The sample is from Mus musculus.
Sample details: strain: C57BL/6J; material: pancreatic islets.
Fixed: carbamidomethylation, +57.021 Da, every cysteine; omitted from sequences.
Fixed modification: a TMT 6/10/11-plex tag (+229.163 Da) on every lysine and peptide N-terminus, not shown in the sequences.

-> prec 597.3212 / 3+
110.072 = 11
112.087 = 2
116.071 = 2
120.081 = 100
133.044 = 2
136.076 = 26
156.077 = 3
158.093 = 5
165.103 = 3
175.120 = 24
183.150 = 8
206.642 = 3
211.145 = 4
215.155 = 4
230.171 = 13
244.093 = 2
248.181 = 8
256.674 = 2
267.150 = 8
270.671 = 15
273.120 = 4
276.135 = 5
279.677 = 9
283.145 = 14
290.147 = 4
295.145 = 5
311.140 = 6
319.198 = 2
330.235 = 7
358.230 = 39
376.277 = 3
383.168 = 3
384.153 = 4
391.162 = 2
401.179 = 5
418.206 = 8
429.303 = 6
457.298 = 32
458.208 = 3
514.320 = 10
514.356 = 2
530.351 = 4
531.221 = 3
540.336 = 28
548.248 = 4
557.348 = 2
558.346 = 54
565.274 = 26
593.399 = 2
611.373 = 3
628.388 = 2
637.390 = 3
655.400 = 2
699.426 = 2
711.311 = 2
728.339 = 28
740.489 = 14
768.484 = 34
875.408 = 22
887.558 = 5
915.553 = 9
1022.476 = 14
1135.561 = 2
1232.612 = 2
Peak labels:
175.120 → y1 +R
290.147 → y2 +N(deam)
418.206 → y3 +Q
565.274 → y4 +F
728.339 → y5 +Y
875.408 → y6 +F
1022.476 → y7 +F
1135.561 → y8 +L
1232.612 → y9 +P
358.230 → b1 +Q
457.298 → b2 +V
558.346 → b3 +T
655.400 → b4 +P
768.484 → b5 +L
915.553 → b6 +F
158.093 → y1-NH3
273.120 → y2-NH3
401.179 → y3-NH3
548.248 → y4-NH3
711.311 → y5-NH3
540.336 → b3-H2O
637.390 → b4-H2O
330.235 → a1
429.303 → a2
530.351 → a3
740.489 → a5
887.558 → a6
183.150 → int. PL-CO
211.145 → int. PL
244.093 → int. QN(deam)
267.150 → int. FF-CO
276.135 → int. FQ
283.145 → int. FY-CO
295.145 → int. FF
311.140 → int. FY
391.162 → int. FQN(deam)
458.208 → int. FFY
112.087 → immonium R-NH3
120.081 → immonium F
136.076 → immonium Y
230.171 → cleaved tag
Sequence: QVTPLFFYFQN(deam)R
Match confidence: very high, 99%
Modified residues: deamidation on N11
Theoretical neutral mass: 1788.9402 Da
Error: +0.9 ppm
Protein: Aminopeptidase N (Anpep, P97449)
Observed mass: 1788.942 Da
Order not shown by the fragments: none